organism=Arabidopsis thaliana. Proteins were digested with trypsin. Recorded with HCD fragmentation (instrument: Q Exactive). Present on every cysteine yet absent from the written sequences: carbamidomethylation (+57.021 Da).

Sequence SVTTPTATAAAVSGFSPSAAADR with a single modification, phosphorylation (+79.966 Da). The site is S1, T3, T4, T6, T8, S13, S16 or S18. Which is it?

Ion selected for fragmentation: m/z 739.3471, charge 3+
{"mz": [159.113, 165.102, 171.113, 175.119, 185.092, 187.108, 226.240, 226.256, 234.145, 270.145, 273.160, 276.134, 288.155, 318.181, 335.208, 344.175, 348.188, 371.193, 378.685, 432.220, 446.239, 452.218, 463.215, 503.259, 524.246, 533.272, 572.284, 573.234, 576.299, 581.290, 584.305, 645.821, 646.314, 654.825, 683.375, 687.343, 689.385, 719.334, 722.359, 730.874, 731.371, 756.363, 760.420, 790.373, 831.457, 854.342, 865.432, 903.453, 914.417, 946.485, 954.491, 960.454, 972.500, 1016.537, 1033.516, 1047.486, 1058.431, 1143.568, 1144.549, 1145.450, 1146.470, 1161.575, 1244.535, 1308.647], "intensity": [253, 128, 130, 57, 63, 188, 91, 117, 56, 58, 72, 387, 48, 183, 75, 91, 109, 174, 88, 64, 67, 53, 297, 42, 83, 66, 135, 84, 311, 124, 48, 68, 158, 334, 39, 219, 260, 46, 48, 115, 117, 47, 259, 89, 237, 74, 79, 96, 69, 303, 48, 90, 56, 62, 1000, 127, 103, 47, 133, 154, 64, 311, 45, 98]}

A modification at S16 accounts for y7 2+ at 344.175 and y7 at 687.343, whereas one at S18 does not. y8 at 854.342 and y10 at 1058.431: consistent with S16, not with S13. The ion evidence from y11 2+ at 573.234, y8 at 854.342 and y10 at 1058.431 matches a modified S16 and not a modification on T8. The modified site is S16, giving SVTTPTATAAAVSGFS(+79.97)PSAAADR.

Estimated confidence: 99%
Explained peaks: 159.113 a2 | 175.119 y1 | 187.108 b2 | 270.145 b3-H2O | 288.155 b3 | 344.175 y7 2+ | 371.193 b4-H2O | 378.685 y8-H3PO4 2+ | 432.220 y4 | 452.218 y9-H3PO4 2+ | 503.259 y5 | 524.246 y11-H3PO4 2+ | 572.284 y6-H2O | 573.234 y11 2+ | 687.343 y7 | 756.363 y8-H3PO4 | 854.342 y8 | 865.432 y19-H3PO4 2+ | 914.417 y19 2+ | 954.491 b11-H2O | 960.454 y10-H3PO4 | 972.500 b11 | 1047.486 y11-H3PO4 | 1058.431 y10 | 1244.535 y12
Apparently also in the isolation window: GLFQSDAALLDNSK, charge 2, m/z 739.88; its peaks: 171.113 b2 | 234.145 y2 | 318.181 b3 | 348.188 y3 | 446.239 b4 | 463.215 y4 | 533.272 b5 | 576.299 y5 | 689.385 y6 | 719.334 b7 | 760.420 y7 | 790.373 b8 | 831.457 y8 | 903.453 b9 | 946.485 y9 | 1016.537 b10 | 1033.516 y10 | 1161.575 y11 | 1308.647 y12